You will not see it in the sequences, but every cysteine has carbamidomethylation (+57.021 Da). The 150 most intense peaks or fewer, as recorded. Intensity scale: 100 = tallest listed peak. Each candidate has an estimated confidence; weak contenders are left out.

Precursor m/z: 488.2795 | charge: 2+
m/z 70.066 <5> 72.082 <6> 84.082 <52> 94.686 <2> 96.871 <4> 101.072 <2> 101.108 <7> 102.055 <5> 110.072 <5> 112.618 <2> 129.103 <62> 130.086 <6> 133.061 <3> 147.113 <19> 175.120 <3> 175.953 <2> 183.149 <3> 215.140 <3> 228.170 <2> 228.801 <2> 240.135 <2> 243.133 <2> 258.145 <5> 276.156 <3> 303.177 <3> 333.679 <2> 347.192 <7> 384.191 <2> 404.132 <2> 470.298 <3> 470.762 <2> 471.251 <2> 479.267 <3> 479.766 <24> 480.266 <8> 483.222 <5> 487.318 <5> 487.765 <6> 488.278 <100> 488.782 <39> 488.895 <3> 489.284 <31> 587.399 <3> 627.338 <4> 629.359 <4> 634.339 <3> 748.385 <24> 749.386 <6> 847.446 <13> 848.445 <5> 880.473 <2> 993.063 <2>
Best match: KVNSTVAEK (secure)
PTMs: none
Calculated mass: 974.5397 Da
Matched intensity: 84%
Bond coverage: 6 of 8
Observed mass: 974.544 Da
Stretches of unproven order: S4-V6
Marked peaks:
72.082  V immonium
84.082  K-17 immonium
101.108  a1
102.055  E immonium
129.103  y1-18
130.086  y1-17
147.113  y1
228.170  b2
258.145  y2-18
276.156  y2
347.192  y3
479.267  precursor-18^2
479.766  precursor-17^2
480.266  precursor-17^2+i
488.278  precursor^2
488.782  precursor^2+i
489.284  precursor^2+2i
629.359  b6
634.339  y6
748.385  y7
749.386  y7+i
847.446  y8
848.445  y8+i

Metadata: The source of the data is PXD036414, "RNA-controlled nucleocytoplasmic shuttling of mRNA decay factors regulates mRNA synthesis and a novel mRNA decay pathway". Material from Saccharomyces cerevisiae was analysed. Recorded for this sample: treatment: anti-FLAG pull-down (bait Xrn1-FLAG); extract: SDS-PAGE in-gel tryptic digest. Digestion protease: trypsin. Mass spectrometer: Q Exactive. Fragmentation method: HCD.